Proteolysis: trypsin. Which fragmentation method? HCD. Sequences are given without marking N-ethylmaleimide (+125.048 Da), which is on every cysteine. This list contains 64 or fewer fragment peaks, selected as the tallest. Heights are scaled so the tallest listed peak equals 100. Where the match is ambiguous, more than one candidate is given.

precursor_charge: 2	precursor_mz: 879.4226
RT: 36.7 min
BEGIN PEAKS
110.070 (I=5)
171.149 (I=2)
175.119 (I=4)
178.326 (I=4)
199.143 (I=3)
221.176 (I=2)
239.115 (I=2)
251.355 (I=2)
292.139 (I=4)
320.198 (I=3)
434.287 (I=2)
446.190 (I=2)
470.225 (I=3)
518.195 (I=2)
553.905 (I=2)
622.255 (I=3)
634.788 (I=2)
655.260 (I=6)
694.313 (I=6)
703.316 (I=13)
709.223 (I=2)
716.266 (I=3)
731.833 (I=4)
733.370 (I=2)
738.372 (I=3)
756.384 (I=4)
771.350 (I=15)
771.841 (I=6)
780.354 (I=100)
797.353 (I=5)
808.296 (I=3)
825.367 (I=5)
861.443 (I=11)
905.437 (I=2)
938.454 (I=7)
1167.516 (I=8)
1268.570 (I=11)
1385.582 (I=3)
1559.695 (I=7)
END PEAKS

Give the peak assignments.
immonium H 110.070 | a2 171.149 | y1 175.119 | b2 199.143 | int(HT) 239.115 | int(PGH) 292.139 | y3 518.195 | int(PGHTND) 622.255 | y10^2 634.788 | y4 655.260 | y11-H2O^2 694.313 | y11^2 703.316 | y12^2 731.833 | y13-H2O^2 771.350 | y13-NH3^2 771.841 | y13^2 780.354 | y6 825.367 | y7 938.454 | y9 1167.516 | y10 1268.570 | y13 1559.695

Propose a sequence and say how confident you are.
VVPGHTNDLAVHCDR
Reliability: very high
Other candidates: nothing close

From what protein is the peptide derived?
HAD-like domain-containing protein (Rt10032_c03g1397, A0A511KAJ0, Rhodotorula toruloides), residues 203 to 217; it is shared, with other genes numbering 2.

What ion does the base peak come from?
The ion y13^2 gives the peak at m/z 780.354; it corresponds to the last 13 residues (PGHTNDLAVHCDR), charge 2+.

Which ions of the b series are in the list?
b2.

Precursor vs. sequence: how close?
The deviation from the calculated m/z of 879.4230 is -0.5 ppm.